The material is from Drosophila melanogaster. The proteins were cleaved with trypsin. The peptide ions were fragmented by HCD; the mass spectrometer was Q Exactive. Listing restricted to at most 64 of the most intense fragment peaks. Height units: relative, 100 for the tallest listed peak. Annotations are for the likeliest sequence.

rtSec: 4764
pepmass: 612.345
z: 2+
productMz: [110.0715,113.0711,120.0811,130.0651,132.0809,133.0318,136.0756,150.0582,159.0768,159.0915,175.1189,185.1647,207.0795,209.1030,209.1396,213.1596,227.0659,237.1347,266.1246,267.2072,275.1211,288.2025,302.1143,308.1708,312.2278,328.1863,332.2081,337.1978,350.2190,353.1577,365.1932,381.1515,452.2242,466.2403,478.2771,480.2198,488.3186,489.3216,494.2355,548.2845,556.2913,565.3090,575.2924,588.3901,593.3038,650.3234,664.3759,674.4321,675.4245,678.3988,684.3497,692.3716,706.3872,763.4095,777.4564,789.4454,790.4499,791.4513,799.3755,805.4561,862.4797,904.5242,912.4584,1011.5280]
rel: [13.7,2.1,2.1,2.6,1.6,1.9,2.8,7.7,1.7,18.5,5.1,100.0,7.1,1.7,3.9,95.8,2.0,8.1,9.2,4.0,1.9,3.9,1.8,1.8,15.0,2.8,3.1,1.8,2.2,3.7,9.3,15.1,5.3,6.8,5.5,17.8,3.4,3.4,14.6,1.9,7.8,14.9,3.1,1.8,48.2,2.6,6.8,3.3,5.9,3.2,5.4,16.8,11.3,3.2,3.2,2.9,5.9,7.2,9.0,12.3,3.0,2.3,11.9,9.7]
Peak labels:
y1 +M: 150.0582
y2 +G: 207.0795
y5 +HVL: 556.2913
y7 +GA: 684.3497
y8 +D: 799.3755
y9 +L: 912.4584
y10 +V: 1011.5280
b2 +VL: 213.1596
b3 +V: 312.2278
b8: 805.4561
b9 +V: 904.5242
a2: 185.1647
a8: 777.4564
int(AH): 209.1030
int(HV-28): 209.1396
int(HV): 237.1347
int(GAH): 266.1246
int(AHV): 308.1708
int(VLD): 328.1863
int(HVL): 350.2190
int(GAHV): 365.1932
int(DGAH): 381.1515
immonium H: 110.0715
First choice: VLVLDGAHVLGM (0.99)
Modifications: none
Elemental formula: C55H94N14O15S
From protein: Nuclear RNA export factor 2 (nxf2, Q9VV73)